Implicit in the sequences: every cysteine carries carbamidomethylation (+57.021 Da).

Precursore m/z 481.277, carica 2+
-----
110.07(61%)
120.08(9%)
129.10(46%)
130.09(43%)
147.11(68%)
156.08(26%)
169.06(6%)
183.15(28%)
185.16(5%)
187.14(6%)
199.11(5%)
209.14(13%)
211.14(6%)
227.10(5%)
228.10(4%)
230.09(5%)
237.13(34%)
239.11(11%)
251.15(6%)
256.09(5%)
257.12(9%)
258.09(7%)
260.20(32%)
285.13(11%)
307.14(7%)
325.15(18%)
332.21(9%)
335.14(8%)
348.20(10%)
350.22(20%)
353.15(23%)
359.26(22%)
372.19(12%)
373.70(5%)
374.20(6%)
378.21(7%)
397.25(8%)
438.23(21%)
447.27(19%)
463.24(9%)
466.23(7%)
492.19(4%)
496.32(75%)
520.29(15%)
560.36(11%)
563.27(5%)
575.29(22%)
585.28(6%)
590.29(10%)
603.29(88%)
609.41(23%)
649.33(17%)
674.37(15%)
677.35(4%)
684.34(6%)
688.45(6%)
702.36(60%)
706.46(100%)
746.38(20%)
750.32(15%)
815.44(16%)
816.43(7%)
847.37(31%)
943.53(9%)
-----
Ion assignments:
147.11,y1+ +K
260.20,y2+ +L
359.26,y3+ +V
496.32,y4+ +H
609.41,y5+ +I
706.46,y6+ +P
397.25,y7++ +S
169.06,b2+ +[Gln->pyro-Glu]-QG
256.09,b3+ +S
353.15,b4+ +P
466.23,b5+ +I
603.29,b6+ +H
702.36,b7+ +V
815.44,b8+ +L
129.10,y1-H2O+
130.09,y1-NH3+
335.14,b4-H2O+
585.28,b6-H2O+
684.34,b7-H2O+
228.10,a3+
325.15,a4+
438.23,a5+
575.29,a6+
674.37,a7+
183.15,int PI-CO
209.14,int HV-CO
211.14,int PI
237.13,int HV
251.15,int IH
348.20,int PIH
350.22,int IHV
447.27,int PIHV
560.36,int PIHVL
110.07,immonium H
Shortlist: {"[Gln->pyro-Glu]-QGSPIHVLK": "high, 99%"}
PTMs: cyclisation to pyroglutamate on the N-terminus
Molecular formula: C44H72N12O12
Calculated monoisotopic mass: 960.5393 Da
Intensity explained: 76%
Backbone bonds with an ion: 7 of 8
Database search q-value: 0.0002
Residues whose order the peaks leave open: Q1-G2

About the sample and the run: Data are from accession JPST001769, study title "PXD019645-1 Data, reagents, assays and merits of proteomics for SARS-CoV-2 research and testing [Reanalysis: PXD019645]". enzyme=trypsin. What were the spectra measured on? Orbitrap Fusion Lumos.